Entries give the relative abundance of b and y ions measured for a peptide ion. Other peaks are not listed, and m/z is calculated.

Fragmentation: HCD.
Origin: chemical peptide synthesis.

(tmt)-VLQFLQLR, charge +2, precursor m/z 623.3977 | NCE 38
175.12 [100] (y1)
288.20 [13] (y2)
329.24 [92] (b1)
416.26 [13] (y3)
442.32 [38] (b2)
529.35 [10] (y4)
570.38 [68] (b3)
676.41 [17] (y5)
717.45 [68] (b4)
804.47 [22] (y6)
830.53 [34] (b5)
917.56 [56] (y7)
958.59 [26] (b6)
1071.68 [8] (b7)

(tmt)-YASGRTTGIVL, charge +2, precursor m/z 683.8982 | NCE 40
132.10 [16] (y1)
231.17 [66] (y2)
382.72 [53] (b5 2+)
393.23 [84] (b1)
433.24 [11] (b6 2+)
464.27 [53] (b2)
483.76 [6] (b7 2+)
512.27 [100] (b8 2+)
551.30 [43] (b3)
568.82 [87] (b9 2+)
608.32 [35] (b4)
618.35 [51] (b10 2+)
759.47 [4] (y7)
764.43 [4] (b5)
816.49 [11] (y8)
903.53 [25] (y9)
974.56 [66] (y10)
1023.54 [16] (b8)
1136.63 [13] (b9)

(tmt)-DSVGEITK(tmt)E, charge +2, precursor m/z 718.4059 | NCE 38
345.20 [77] (b1)
432.23 [65] (b2)
505.32 [31] (y2)
531.30 [41] (b3)
588.32 [25] (b4)
606.37 [48] (y3)
644.88 [39] (b8 2+)
717.36 [100] (b5)
719.45 [34] (y4)
830.45 [42] (b6)
848.49 [9] (y5)
905.51 [55] (y6)
931.49 [19] (b7)
1004.58 [15] (y7)
1091.61 [33] (y8)

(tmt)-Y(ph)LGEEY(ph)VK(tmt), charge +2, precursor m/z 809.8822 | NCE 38
376.28 [100] (y1)
473.20 [73] (b1)
475.34 [24] (y2)
586.28 [20] (b2)
643.31 [15] (b3)
718.37 [15] (y3)
772.35 [23] (b4)
847.42 [6] (y4)
901.39 [18] (b5)
1033.48 [24] (y6)
1144.42 [10] (b6)
1146.56 [15] (y7)
1243.49 [8] (b7)

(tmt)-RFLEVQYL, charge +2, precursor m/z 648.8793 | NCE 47
132.10 [19] (y1)
295.17 [12] (y2)
386.27 [32] (b1)
388.24 [100] (b4 2+)
437.77 [11] (b5 2+)
501.80 [11] (b6 2+)
533.34 [10] (b2)
646.42 [17] (b3)
775.47 [76] (b4)
874.53 [12] (b5)
1002.59 [4] (b6)

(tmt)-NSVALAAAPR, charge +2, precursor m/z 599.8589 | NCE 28
175.12 [44] (y1)
272.17 [47] (y2)
343.21 [22] (y3)
344.21 [76] (b1)
414.25 [15] (y4)
431.25 [38] (b2)
485.28 [27] (y5)
530.31 [47] (b3)
598.37 [16] (y6)
601.35 [64] (b4)
669.40 [62] (y7)
714.43 [42] (b5)
768.47 [25] (y8)
785.47 [44] (b6)
855.50 [45] (y9)
856.51 [80] (b7)
927.55 [100] (b8)

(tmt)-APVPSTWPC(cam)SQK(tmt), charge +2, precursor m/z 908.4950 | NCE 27
301.21 [100] (b1)
376.28 [24] (y1)
398.26 [9] (b2)
497.33 [94] (b3)
504.33 [4] (y2)
591.37 [7] (y3)
660.33 [53] (y9 2+)
681.41 [6] (b5)
709.87 [3] (y10 2+)
758.40 [44] (y11 2+)
782.46 [12] (b6)
848.45 [87] (y5)
968.54 [29] (b7)
1034.53 [15] (y6)
1135.58 [7] (y7)
1222.61 [4] (y8)
1319.66 [60] (y9)
1440.71 [4] (b11)
1515.78 [36] (y11)

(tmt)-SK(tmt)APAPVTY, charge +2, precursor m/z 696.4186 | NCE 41
182.08 [13] (y1)
283.13 [15] (y2)
317.20 [8] (b1)
421.78 [16] (b4 2+)
457.30 [100] (b5 2+)
479.25 [6] (y4)
505.82 [10] (b6 2+)
555.36 [14] (b7 2+)
674.46 [25] (b2)
745.50 [30] (b3)
842.55 [8] (b4)
913.59 [19] (b5)

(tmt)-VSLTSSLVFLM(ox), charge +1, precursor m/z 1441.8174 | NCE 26
329.24 [2] (b1)
416.27 [2] (b2)
426.21 [2] (y3)
529.35 [5] (b3)
630.40 [9] (b4)
717.43 [8] (b5)
804.47 [16] (b6)
913.47 [1] (y8)
917.55 [40] (b7)
1016.62 [100] (b8)
1113.59 [1] (y10)
1163.69 [70] (b9)
1276.77 [69] (b10)

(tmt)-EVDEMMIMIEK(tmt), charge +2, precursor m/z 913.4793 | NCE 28
359.21 [42] (b1)
376.28 [64] (y1)
458.28 [31] (b2)
505.32 [48] (y2)
573.31 [100] (b3)
618.40 [30] (y3)
702.35 [26] (b4)
749.44 [48] (y4)
833.39 [27] (b5)
862.53 [27] (y5)
964.43 [35] (b6)
993.57 [19] (y6)
1077.52 [29] (b7)
1124.61 [12] (y7)
1208.56 [17] (b8)
1253.65 [28] (y8)
1321.64 [12] (b9)
1450.68 [9] (b10)
1467.75 [7] (y10)

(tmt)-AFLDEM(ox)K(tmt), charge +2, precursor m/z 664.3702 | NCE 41
301.21 [100] (b1)
376.28 [41] (y1)
448.28 [77] (b2)
523.31 [2] (y2)
561.36 [29] (b3)
652.35 [2] (y3)
676.39 [96] (b4)
767.38 [1] (y4)
805.43 [29] (b5)
880.46 [2] (y5)

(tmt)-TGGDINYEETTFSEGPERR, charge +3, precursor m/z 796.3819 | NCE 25
175.12 [15] (y1)
307.67 [100] (y5 2+)
331.22 [34] (y2)
372.19 [3] (y6 2+)
415.71 [2] (y7 2+)
489.24 [3] (y8 2+)
539.77 [3] (y9 2+)
560.29 [39] (b4)
590.29 [15] (y10 2+)
614.34 [4] (y5)
654.81 [21] (y11 2+)
673.37 [4] (b5)
743.38 [6] (y6)
787.41 [28] (b6)
914.43 [53] (y15 2+)
950.48 [9] (b7)
1028.96 [11] (y18 2+)
1079.52 [20] (b8)
1107.01 [21] (b18 2+)
1208.56 [13] (b9)
1309.61 [5] (b10)
1410.66 [3] (b11)
1557.73 [2] (b12)
1773.80 [14] (b14)